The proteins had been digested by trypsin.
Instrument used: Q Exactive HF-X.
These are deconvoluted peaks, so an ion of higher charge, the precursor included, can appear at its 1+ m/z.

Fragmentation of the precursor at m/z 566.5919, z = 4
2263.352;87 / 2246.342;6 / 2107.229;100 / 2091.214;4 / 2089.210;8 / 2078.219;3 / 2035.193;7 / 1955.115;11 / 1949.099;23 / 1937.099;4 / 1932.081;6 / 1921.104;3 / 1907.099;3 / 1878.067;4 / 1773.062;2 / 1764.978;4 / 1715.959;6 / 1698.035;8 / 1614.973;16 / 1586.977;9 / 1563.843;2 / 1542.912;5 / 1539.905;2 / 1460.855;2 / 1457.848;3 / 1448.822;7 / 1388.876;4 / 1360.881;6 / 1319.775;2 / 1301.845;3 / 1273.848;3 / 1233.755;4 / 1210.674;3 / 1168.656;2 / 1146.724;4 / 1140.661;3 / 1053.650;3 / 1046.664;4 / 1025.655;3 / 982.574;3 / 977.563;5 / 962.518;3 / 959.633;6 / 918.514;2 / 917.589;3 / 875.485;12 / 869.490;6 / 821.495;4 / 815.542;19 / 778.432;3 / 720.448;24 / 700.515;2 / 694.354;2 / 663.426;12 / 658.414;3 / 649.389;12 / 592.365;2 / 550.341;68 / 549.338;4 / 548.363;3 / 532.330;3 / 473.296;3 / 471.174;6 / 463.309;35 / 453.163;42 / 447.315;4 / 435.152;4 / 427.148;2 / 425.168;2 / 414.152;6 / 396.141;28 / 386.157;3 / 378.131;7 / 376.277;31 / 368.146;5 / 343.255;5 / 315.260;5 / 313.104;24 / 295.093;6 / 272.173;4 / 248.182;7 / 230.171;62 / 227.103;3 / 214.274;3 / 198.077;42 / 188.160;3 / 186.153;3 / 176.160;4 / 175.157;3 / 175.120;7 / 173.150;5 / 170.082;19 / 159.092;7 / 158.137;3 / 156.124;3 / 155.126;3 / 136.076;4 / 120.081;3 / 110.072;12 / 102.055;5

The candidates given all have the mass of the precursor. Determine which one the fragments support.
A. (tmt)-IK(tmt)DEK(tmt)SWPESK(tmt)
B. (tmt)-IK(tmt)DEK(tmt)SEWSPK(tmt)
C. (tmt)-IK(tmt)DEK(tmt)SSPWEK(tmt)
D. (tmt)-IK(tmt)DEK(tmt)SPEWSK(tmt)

D

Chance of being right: 99%
Peaks accounted for:
376.28: y1
463.31: y2
649.39: y3
778.43: y4
875.49: y5
962.52: y6
1319.78: y7
1448.82: y8
1563.84: y9
1921.10: y10
343.26: b1
700.52: b2
815.54: b3
1301.85: b5
1388.88: b6
1614.97: b8
315.26: a1
1273.85: a5
1360.88: a6
1586.98: a8
2263.35: prec
102.06: immonium E
159.09: immonium W
230.17: tag ion